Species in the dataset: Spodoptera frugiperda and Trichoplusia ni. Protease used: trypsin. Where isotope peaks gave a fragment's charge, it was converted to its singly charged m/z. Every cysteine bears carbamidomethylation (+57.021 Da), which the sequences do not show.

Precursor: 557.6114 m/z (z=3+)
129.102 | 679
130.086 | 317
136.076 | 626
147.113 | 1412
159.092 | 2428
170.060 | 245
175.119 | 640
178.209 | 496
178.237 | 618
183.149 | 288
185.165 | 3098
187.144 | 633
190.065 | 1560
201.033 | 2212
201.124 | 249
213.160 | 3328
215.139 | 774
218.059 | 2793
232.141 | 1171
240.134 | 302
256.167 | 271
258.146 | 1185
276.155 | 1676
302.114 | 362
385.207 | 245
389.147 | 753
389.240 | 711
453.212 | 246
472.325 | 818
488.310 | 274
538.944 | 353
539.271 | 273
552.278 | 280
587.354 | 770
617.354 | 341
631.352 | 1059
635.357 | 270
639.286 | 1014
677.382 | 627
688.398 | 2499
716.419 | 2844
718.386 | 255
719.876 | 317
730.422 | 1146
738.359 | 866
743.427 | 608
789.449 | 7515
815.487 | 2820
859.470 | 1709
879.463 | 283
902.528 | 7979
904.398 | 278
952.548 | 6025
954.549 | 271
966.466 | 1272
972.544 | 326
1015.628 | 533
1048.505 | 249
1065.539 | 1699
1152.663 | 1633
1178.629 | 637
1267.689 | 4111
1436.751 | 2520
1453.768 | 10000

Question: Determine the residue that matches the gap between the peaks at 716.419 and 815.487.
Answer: A residue mass of 99.068, that of valine (V), matches the observed gap of 99.068.

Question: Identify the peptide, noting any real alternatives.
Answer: GCWDSIHVVEVIEK - almost certain

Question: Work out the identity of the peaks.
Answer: 147.113 -> y1, 276.155 -> y2, 389.240 -> y3, 488.310 -> y4, 617.354 -> y5, 716.419 -> y6, 815.487 -> y7, 952.548 -> y8, 1152.663 -> y10, 1267.689 -> y11, 1453.768 -> y12, 218.059 -> b2, 129.102 -> y1-H2O, 130.086 -> y1-NH3, 258.146 -> y2-H2O, 1436.751 -> y12-NH3, 718.386 -> y12-H2O^2, 190.065 -> a2, 185.165 -> VI-CO internal, 201.124 -> SI internal, 213.160 -> VI internal, 302.114 -> WD internal, 389.147 -> WDS internal, 453.212 -> DSIH internal, 159.092 -> imm. W

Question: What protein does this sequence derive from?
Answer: F-actin-capping protein subunit beta (LOC118271916, A0A9R0D861, Spodoptera frugiperda), residues 146 to 159; number of other genes with the same peptide: 2.